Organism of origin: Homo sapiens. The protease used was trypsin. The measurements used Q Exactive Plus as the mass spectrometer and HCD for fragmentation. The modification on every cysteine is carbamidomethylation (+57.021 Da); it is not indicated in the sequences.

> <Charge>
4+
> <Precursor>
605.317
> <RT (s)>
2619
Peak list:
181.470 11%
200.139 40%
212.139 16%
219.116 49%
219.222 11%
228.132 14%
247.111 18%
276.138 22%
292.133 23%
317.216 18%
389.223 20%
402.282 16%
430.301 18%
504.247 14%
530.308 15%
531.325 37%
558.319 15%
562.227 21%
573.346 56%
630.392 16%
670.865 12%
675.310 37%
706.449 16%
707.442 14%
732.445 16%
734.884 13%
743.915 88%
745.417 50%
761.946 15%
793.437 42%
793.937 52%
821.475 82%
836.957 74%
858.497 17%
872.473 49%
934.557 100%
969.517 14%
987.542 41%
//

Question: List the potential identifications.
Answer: M[Oxidation]VNSNLASVEELKEIDVEVRK, probability 99%

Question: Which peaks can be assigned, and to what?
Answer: [(743.915, "y12(2+)"), (836.957, "y14(2+)"), (793.937, "y13(2+)+i"), (745.417, "y6"), (872.473, "y15(2+)"), (219.116, "a2"), (793.437, "y13(2+)"), (987.542, "y8"), (200.139, "NL-CO internal"), (531.325, "y4"), (675.310, "b6"), (562.227, "b5"), (247.111, "b2"), (858.497, "y7"), (402.282, "y3"), (630.392, "y5"), (558.319, "y9(2+)"), (228.132, "NL internal"), (670.865, "y11-NH3(2+)")]

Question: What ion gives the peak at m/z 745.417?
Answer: For m/z 745.417, the assignment is y6: the last 6 residues (DVEVRK), charge 1+.

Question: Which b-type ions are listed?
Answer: b2, b5 and b6.

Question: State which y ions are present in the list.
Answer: y3, y4, y5, y6, y7, y8, y9, y12, y13, y14 and y15.

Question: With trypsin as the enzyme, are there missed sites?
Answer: missed=2; after K13 and R20.